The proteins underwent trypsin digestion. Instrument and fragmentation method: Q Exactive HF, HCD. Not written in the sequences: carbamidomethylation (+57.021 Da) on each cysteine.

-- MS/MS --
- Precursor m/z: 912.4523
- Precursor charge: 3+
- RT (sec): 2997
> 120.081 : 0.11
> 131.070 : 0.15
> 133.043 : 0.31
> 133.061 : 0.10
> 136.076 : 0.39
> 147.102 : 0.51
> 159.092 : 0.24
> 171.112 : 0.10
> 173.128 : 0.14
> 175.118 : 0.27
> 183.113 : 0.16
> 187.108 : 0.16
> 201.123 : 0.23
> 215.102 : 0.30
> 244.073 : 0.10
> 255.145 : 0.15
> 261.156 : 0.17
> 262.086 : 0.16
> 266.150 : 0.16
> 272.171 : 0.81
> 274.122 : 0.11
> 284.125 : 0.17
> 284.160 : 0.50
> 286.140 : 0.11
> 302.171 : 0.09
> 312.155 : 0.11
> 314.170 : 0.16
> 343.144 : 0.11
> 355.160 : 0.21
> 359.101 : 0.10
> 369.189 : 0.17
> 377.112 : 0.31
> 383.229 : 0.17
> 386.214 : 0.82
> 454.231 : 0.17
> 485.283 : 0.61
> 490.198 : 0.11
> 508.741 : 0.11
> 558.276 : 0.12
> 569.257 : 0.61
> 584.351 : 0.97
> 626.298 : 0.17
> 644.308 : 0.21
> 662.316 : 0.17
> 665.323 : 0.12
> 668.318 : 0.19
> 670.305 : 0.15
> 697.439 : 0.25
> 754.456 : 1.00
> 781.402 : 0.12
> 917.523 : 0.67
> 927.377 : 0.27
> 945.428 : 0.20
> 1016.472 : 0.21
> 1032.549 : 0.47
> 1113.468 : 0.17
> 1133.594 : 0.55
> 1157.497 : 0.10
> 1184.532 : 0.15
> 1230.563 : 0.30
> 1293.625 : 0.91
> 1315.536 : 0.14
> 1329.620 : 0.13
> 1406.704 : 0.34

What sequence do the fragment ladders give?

The precursor has m/z 912.4523 and charge 3+, which gives a neutral mass of 2734.335 Da.

y series, C-terminal end first, starting from the mass of water plus a proton (19.018):
y1 175.118: +156.100 = R
y2 272.171: +97.053 = P
y3 386.214: +114.043 = N
y4 485.283: +99.069 = V
y5 584.351: +99.068 = V
y6 697.439: +113.088 = L/I
y7 754.456: +57.017 = G
y8 917.523: +163.067 = Y
y9 1032.549: +115.026 = D
y10 1133.594: +101.045 = T
y11 1293.625: +160.031 = C(+57.02)
y12 1406.704: +113.079 = L/I
Last y ion to MH+: 1328.64 = a stretch that the mass alone does not identify

b-ion ladder, read starting at the N-terminus, from a single proton (1.007):
b2 201.123: +200.116 = a gap that may be L/I + S, or T + V (this step gives no order)
b3 302.171: +101.048 = T
b ion 662.316: +360.145 = a stretch that the mass alone does not identify
b ion 945.428: +283.112 = a stretch that the mass alone does not identify
b ion 1016.472: +71.044 = A
b ion 1230.563: +214.091 = a gap that may be D + V (this step gives no order)
b ion 1329.620: +99.057 = V

The steps fix <gap 200.116>T<gap 360.145><gap 283.112>A<gap 214.091>VLCTDYGLVVNPR, where a mass stands for residues that they leave open. Any L could be I.

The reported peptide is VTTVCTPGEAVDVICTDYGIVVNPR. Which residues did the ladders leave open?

The gap of 200.116 is VT, calculated 200.116.
The gap of 360.145 is VC(cam)T, calculated 360.147.
The gap of 283.112 is PGE, calculated 283.117.
The gap of 214.091 is VD, calculated 214.095.
Its calculated mass is 2734.331 Da, and the precursor gives 2734.335.

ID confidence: confident, 99%
Fragment matches: 175.118: y1, 272.171: y2, 386.214: y3, 485.283: y4, 584.351: y5, 697.439: y6, 754.456: y7, 917.523: y8, 1032.549: y9, 1133.594: y10, 1293.625: y11, 1406.704: y12, 201.123: b2, 302.171: b3, 662.316: b6, 945.428: b9, 1016.472: b10, 1230.563: b12, 1329.620: b13, 255.145: y2-17, 369.189: y3-17, 183.113: b2-18, 284.160: b3-18, 383.229: b4-18, 644.308: b6-18, 173.128: a2, 171.112: internal AV, 187.108: internal VD-28, 215.102: internal VD, 244.073: internal CT-18, 262.086: internal CT, 274.122: internal IC, 284.125: internal PGE, 286.140: internal AVD, 314.170: internal VDV, 355.160: internal PGEA, 359.101: internal CTD-18, 377.112: internal CTD, 454.231: internal PGEAV, 490.198: internal ICTD, 569.257: internal PGEAVD, 133.043: imm(C(cam)), 136.076: imm(Y)